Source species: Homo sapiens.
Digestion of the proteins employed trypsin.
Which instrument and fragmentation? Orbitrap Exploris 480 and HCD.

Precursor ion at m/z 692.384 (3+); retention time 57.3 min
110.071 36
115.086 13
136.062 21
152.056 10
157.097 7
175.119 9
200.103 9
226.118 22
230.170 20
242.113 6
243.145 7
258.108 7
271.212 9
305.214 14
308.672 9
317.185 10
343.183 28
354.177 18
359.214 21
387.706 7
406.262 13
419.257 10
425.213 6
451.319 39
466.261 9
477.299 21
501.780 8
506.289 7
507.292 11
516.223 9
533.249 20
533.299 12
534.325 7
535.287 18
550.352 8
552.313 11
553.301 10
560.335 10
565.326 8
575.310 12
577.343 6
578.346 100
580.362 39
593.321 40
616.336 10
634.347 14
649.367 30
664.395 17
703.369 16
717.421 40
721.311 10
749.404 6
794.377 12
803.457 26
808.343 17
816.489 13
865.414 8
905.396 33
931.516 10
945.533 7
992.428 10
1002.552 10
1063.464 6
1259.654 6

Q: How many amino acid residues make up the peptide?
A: 13 residues in total.

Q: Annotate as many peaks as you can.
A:
* 451.32 = y1
* 580.36 = y2
* 717.42 = y3
* 359.21 = y3(2+)
* 816.49 = y4
* 945.53 = y5
* 749.40 = y10(2+)
* 406.26 = b1
* 477.30 = b2
* 578.35 = b3
* 803.46 = b5
* 931.52 = b6
* 1002.55 = b7
* 1259.65 = b9
* 560.34 = b3-18
* 550.35 = a3
* 354.18 = int(PQQ)
* 425.21 = int(PQQA)
* 110.07 = immonium H
* 305.21 = cleaved tag

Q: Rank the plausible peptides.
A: {"[TMTpro]-TATPQQAQEVHEK[TMTpro]": 0.99}

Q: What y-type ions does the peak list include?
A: y1, y2, y3, y4, y5 and y10.

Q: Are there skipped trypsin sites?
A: The peptide contains none.

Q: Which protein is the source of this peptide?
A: Triosephosphate isomerase (TPI1, P60174), residues 176 to 188.